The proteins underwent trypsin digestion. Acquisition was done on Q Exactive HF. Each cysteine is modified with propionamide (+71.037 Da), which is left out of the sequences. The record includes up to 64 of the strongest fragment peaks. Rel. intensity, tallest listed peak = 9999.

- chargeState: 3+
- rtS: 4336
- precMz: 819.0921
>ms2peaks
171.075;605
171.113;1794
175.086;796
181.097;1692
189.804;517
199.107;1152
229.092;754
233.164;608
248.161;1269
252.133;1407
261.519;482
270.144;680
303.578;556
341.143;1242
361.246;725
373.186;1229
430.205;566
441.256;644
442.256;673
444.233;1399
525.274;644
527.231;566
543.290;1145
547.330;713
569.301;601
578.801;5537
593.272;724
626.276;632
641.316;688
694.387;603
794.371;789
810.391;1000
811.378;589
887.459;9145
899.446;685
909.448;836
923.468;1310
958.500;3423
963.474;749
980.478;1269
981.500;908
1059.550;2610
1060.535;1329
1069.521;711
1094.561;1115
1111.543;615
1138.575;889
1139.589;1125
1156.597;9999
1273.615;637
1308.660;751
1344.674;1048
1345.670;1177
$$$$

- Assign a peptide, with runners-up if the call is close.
  GLW(ox)GLVNNAGISTPTAPNEWLTK
Confidence: 90%

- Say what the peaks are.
  171.113 = b2 | 181.097 = internal-TP-H2O | 199.107 = internal-TP | 229.092 = internal-NN | 248.161 = y2 | 252.133 = internal-PTA-H2O | 270.144 = internal-PTA | 341.143 = internal-PNE | 361.246 = y3 | 373.186 = b3 | 430.205 = b4 | 444.233 = y7++ | 525.274 = b5-H2O | 543.290 = b5 | 547.330 = y4 | 578.801 = y10++ | 887.459 = y7 | 923.468 = b9-H2O | 958.500 = y8 | 1059.550 = y9 | 1094.561 = b11-NH3 | 1138.575 = y10-H2O | 1156.597 = y10 | 1344.674 = y12 | 1345.670 = y12 iso1

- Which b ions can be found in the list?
  b2, b3, b4 and b5.

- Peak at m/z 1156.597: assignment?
  What appears at m/z 1156.597 is y10, namely the last 10 residues (PTAPNEWLTK), charge 1+.

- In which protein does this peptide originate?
  Retinol dehydrogenase 16 (all-trans) (RDH16, A0A3Q1N166), residues 128 to 150.

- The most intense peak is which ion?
  Ion: y10. m/z: 1156.597. Corresponds to the last 10 residues (PTAPNEWLTK), charge 1+.